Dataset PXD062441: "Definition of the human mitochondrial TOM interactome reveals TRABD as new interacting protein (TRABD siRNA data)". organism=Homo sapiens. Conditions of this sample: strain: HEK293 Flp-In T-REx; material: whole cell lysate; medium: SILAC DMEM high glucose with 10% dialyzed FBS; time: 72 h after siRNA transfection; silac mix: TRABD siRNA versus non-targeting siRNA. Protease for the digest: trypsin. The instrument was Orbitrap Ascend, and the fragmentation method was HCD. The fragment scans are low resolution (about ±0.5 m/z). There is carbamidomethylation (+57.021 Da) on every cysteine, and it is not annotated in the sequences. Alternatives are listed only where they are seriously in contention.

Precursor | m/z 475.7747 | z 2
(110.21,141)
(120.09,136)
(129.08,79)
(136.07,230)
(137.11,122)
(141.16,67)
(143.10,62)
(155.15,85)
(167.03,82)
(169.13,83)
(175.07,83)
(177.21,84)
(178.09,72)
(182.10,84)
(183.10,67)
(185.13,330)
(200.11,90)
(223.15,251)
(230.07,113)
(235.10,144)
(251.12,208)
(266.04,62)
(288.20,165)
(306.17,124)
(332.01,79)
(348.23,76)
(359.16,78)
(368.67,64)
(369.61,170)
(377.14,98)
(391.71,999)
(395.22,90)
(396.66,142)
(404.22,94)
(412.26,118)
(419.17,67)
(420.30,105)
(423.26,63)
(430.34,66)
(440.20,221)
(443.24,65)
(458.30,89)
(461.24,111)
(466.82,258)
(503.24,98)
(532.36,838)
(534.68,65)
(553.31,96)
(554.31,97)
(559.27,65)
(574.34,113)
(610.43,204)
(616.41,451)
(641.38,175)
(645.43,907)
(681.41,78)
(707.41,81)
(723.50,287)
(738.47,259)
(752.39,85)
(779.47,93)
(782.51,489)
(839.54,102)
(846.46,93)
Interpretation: APHLAYLR[+10.0083]
Confidence: confident
Formula: C38[13C]6H69N9[15N]4O10 | Calculated mass: 949.5373 Da | Intensity explained: 48% | Backbone bonds with an ion: 5 of 7 | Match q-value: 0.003 | Taxon: Homo sapiens | Precursor neutral mass: 949.535 Da | Residues whose order the peaks leave open: A1-P2, Y6-L7
Identified fragments: 185.13 y1 | 461.24 y3 | 532.36 y4 | 645.43 y5 | 782.51 y6 | 391.71 y6²⁺ | 169.13 b2 | 306.17 b3 | 419.17 b4 | 443.24 y3-H2O | 288.20 b3-H2O | 141.16 a2 | 738.47 a7 | 466.82 precursor-H2O²⁺ | 110.21 imm(H) | 136.07 imm(Y)